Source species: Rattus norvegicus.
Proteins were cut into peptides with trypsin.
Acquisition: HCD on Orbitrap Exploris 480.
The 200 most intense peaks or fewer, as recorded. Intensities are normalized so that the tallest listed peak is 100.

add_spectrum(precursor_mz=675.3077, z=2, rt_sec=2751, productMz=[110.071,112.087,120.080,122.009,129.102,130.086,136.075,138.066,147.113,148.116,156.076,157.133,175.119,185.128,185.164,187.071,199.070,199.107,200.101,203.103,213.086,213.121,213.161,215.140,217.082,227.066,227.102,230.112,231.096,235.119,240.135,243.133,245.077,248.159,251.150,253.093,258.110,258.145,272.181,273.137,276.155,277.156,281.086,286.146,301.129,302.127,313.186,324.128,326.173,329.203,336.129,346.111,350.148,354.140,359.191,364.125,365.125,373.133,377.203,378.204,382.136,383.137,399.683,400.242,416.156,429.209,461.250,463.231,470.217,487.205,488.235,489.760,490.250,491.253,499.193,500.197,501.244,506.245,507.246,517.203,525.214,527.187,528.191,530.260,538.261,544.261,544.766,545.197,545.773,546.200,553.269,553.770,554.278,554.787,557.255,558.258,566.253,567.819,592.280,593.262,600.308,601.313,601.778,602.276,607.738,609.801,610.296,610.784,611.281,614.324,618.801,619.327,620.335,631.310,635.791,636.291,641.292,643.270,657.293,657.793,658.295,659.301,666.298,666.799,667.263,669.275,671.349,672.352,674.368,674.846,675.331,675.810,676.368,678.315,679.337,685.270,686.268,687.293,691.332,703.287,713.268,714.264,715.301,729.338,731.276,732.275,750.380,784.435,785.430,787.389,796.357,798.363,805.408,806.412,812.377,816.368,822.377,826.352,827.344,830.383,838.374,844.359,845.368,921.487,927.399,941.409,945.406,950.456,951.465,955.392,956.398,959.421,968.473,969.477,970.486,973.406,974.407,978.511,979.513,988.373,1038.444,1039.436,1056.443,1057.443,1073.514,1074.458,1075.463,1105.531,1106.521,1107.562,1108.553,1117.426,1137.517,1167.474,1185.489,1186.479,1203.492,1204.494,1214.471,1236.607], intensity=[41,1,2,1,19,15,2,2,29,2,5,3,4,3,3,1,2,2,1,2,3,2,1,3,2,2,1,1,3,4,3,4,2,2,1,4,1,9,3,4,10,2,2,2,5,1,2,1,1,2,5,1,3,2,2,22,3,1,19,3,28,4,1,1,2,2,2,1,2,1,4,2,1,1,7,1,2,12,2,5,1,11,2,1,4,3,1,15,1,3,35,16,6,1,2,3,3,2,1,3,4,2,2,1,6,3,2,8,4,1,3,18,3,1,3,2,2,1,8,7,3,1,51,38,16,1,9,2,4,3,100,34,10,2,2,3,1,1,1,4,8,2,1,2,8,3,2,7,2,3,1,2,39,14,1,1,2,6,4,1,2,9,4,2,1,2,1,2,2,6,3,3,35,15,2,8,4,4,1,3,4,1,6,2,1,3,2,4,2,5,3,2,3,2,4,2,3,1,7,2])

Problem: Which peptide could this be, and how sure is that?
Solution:
* EDHYWLETEK (99%)

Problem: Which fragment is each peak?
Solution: 110.071 (immonium H) | 129.102 (y1-H2O) | 130.086 (y1-NH3) | 136.075 (immonium Y) | 147.113 (y1) | 148.116 (y1 isotope) | 203.103 (internal ET-CO) | 213.086 (internal ET-H2O) | 215.140 (internal LE-CO) | 217.082 (a2) | 227.066 (b2-H2O) | 231.096 (internal ET) | 243.133 (internal LE) | 245.077 (b2) | 253.093 (internal DH) | 258.145 (y2-H2O) | 273.137 (internal HY-CO) | 276.155 (y2) | 277.156 (y2 isotope) | 301.129 (internal HY) | 350.148 (internal YW) | 354.140 (a3) | 359.191 (y3-H2O) | 364.125 (b3-H2O) | 365.125 (b3-H2O isotope) | 377.203 (y3) | 378.204 (y3 isotope) | 382.136 (b3) | 383.137 (b3 isotope) | 416.156 (internal DHY) | 463.231 (internal YWL) | 487.205 (b7++) | 488.235 (y4-H2O) | 506.245 (y4) | 507.246 (y4 isotope) | 517.203 (a4) | 527.187 (b4-H2O) | 528.191 (b4-H2O isotope) | 530.260 (internal WLET) | 544.261 (y8-H2O++) | 544.766 (y8-H2O++ isotope) | 545.197 (b4) | 546.200 (b4 isotope) | 553.269 (y8++) | 553.770 (y8++ isotope) | 592.280 (internal YWLE) | 601.778 (y9-H2O++) | 602.276 (y9-H2O++ isotope) | 610.784 (y9++) | 611.281 (y9++ isotope) | 619.327 (y5) | 620.335 (y5 isotope) | 666.298 (parent-H2O++) | 666.799 (parent-H2O++ isotope) | 703.287 (a5) | 713.268 (b5-H2O) | 731.276 (b5) | 732.275 (b5 isotope) | 805.408 (y6) | 806.412 (y6 isotope) | 816.368 (a6) | 826.352 (b6-H2O) | 844.359 (b6) | 845.368 (b6 isotope) | 945.406 (a7) | 950.456 (y7-H2O) | 951.465 (y7-H2O isotope) | 955.392 (b7-H2O) | 956.398 (b7-H2O isotope) | 968.473 (y7) | 969.477 (y7 isotope) | 970.486 (y7 2nd isotope) | 973.406 (b7) | 974.407 (b7 isotope) | 1056.443 (b8-H2O) | 1057.443 (b8-H2O isotope) | 1074.458 (b8) | 1075.463 (b8 isotope) | 1105.531 (y8) | 1185.489 (b9-H2O) | 1203.492 (b9) | 1204.494 (b9 isotope)

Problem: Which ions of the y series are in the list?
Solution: y1, y2, y3, y4, y5, y6, y7, y8 and y9.